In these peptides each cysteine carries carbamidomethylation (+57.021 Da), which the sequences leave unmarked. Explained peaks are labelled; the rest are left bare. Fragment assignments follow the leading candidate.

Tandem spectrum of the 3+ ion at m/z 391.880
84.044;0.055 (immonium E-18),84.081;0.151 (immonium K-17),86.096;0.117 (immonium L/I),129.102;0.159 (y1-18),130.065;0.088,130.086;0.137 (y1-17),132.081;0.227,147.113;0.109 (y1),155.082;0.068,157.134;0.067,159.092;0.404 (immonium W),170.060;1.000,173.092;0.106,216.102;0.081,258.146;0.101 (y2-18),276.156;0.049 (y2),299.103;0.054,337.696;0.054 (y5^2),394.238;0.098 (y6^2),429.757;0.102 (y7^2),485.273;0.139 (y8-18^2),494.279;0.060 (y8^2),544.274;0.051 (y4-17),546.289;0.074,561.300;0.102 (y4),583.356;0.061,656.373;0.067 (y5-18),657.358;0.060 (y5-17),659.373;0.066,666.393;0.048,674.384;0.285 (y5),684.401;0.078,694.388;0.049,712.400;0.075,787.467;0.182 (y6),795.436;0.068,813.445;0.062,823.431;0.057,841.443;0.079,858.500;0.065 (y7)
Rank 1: WEALLREEK (confident, 99%)
Mods: none | Calculated monoisotopic mass: 1172.6190 Da | Share of listed intensity explained: 51% | Bond coverage: 7 of 8 | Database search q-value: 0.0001 | From protein: Rhodanese-like domain-containing protein 11 (KIW84_053472, A0A9D4WSS5) | Protein's organism: Pisum sativum

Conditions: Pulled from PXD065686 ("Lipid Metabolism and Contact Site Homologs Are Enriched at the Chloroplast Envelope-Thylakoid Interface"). Sample from Lathyrus oleraceus. Recorded for this sample: material: chloroplast membrane fraction; extract: sucrose gradient membrane fraction, in-gel tryptic digest. Proteolytic enzyme: trypsin. Instrument = Orbitrap Eclipse.